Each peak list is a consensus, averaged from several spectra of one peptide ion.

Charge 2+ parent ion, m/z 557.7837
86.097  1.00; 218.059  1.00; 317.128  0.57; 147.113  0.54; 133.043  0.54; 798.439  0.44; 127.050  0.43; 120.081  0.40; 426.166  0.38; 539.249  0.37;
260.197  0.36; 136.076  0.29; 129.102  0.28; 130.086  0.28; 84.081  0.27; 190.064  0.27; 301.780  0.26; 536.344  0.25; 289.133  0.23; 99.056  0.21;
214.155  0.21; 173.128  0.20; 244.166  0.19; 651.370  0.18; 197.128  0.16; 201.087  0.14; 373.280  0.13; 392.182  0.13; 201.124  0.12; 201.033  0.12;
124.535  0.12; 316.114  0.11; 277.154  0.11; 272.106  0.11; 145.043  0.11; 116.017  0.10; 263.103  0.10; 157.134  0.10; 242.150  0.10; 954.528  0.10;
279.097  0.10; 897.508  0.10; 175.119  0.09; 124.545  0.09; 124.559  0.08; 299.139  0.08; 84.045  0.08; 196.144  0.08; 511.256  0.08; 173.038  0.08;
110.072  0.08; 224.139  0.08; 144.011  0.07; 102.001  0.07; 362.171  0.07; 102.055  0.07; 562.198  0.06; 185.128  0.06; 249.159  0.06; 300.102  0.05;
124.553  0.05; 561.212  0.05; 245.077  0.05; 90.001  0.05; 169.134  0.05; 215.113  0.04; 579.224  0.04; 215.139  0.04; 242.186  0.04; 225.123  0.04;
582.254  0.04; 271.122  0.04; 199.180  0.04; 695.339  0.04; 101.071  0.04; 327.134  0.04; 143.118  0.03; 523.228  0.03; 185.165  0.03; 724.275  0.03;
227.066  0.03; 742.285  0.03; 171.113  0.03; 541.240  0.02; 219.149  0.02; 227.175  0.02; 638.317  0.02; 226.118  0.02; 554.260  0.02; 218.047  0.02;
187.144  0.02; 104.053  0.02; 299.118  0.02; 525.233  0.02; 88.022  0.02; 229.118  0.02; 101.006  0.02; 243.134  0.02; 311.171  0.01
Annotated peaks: 147.113: y1, 260.197: y2, 373.280: y3, 536.344: y4, 651.370: y5, 798.439: y6, 897.508: y7, 954.528: y8, 218.059: b2, 317.128: b3, 579.224: b5, 742.285: b6, 129.102: y1-H2O, 130.086: y1-NH3, 242.186: y2-H2O, 299.118: b3-H2O, 561.212: b5-H2O, 724.275: b6-H2O, 133.043: a1, 190.064: a2, 289.133: a3, 199.180: int. LI-CO, 227.175: int. LI, 249.159: int. YL-CO, 263.103: int. FD, 277.154: int. YL, 279.097: int. DY, 362.171: int. VFD, 392.182: int. DYL, 426.166: int. FDY, 525.233: int. VFDY, 539.249: int. FDYL, 84.081: imm. K-NH3, 86.097: imm. L/I, 120.081: imm. F, 136.076: imm. Y
Candidate peptides:
  C(+57.02)GVFDYLIK, near certain
Modified residues: carbamidomethylation on C1
Calculated mass: 1113.5529 Da
Intensity explained: 64%
Cleavages seen: 8 of 8
Protein match: Transcriptional regulatory protein DpiA (dpiA, P0AEF4)
Residues the ladder does not order: none

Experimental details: Sampled organism(s): Escherichia coli. Spectra were acquired by HCD fragmentation.